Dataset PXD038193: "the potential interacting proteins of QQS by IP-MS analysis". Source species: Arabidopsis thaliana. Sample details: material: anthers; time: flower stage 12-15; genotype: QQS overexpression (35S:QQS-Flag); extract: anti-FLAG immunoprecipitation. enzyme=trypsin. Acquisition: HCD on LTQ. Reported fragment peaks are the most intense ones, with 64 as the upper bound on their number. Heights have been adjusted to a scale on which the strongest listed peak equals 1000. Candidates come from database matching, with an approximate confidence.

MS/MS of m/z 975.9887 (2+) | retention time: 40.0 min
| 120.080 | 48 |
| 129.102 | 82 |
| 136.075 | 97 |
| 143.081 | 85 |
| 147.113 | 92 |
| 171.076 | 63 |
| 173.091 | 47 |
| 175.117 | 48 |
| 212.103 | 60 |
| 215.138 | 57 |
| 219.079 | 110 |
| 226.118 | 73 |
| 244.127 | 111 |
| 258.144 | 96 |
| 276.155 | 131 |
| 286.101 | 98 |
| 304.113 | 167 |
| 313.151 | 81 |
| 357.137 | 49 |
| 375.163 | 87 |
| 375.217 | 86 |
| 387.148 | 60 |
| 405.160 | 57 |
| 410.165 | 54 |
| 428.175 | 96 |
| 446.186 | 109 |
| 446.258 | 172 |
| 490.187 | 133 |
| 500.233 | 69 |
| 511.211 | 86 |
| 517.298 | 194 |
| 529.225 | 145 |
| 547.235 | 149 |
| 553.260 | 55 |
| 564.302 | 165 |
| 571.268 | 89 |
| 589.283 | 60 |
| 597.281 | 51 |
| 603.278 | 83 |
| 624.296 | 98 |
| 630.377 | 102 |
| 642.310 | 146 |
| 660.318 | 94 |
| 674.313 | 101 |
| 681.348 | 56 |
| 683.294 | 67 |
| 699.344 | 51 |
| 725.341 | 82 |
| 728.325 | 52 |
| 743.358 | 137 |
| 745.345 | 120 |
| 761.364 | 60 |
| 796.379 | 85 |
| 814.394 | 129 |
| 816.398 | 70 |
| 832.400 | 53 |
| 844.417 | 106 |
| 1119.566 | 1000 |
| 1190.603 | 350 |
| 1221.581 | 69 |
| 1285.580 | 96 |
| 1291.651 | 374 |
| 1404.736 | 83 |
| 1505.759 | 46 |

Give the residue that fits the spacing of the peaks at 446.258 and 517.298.
The step is 71.040; alanine (A) has residue mass 71.037 and matches it.

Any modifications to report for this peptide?
None to report.

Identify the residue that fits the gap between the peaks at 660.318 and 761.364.
The difference is 101.046, which corresponds to threonine (T), residue mass 101.048.

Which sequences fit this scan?
AATSDTLTAPYNDIAAVEK (high)

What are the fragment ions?
147.113 y1 | 276.155 y2 | 446.258 y4 | 517.298 y5 | 630.377 y6 | 1119.566 y10 | 1190.603 y11 | 1291.651 y12 | 1404.736 y13 | 143.081 b2 | 244.127 b3 | 446.186 b5 | 547.235 b6 | 660.318 b7 | 761.364 b8 | 832.400 b9 | 129.102 y1-H2O | 258.144 y2-H2O | 226.118 b3-H2O | 313.151 b4-H2O | 428.175 b5-H2O | 529.225 b6-H2O | 642.310 b7-H2O | 743.358 b8-H2O | 814.394 b9-H2O | 173.091 int AT | 215.138 int TL | 286.101 int TSD-H2O | 304.113 int TSD | 375.163 int PYN | 405.160 int TSDT | 603.278 int PYNDI | 674.313 int PYNDIA | 136.075 Imm-Y